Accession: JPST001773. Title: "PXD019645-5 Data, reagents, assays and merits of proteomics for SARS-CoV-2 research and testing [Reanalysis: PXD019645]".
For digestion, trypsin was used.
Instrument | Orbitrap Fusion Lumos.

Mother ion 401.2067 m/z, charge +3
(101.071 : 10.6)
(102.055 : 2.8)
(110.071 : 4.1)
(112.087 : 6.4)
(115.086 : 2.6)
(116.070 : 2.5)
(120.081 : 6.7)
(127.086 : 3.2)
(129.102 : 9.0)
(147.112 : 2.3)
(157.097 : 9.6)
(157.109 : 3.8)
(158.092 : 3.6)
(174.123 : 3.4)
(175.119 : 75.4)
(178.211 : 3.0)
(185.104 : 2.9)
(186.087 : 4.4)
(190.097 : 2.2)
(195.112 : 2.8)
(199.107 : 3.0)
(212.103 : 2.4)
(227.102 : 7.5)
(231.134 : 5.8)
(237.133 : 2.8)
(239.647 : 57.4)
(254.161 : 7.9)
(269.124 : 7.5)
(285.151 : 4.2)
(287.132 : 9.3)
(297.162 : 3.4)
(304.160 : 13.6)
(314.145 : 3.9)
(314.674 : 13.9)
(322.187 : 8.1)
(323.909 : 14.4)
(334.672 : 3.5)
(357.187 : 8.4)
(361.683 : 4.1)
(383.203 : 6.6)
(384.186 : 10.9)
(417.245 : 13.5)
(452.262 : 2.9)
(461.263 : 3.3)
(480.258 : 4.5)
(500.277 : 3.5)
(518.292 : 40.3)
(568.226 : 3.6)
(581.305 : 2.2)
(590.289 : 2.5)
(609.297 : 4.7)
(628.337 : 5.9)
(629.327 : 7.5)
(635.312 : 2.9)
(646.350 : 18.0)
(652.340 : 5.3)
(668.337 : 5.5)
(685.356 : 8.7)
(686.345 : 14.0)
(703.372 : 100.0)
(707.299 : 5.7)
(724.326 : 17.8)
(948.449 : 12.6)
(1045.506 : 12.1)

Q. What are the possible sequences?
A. {"RPPEEDFRR": "firm, 99%"}

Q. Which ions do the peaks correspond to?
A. 102.055: Imm-E, 112.087: Imm-R-17, 120.081: Imm-F, 157.109: y1-18, 158.092: y1-17, 175.119: y1, 231.134: y3-17^2, 237.133: b2-17, 239.647: y3^2, 254.161: b2, 297.162: y4^2, 361.683: y5^2, 452.262: a4, 461.263: y3-17, 480.258: b4, 568.226: internal PPEED, 581.305: a5, 609.297: b5, 707.299: b6-17, 724.326: b6, 948.449: y7, 1045.506: y8

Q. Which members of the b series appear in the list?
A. b2, b4, b5 and b6.

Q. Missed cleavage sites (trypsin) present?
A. Uncut after R8; total 1.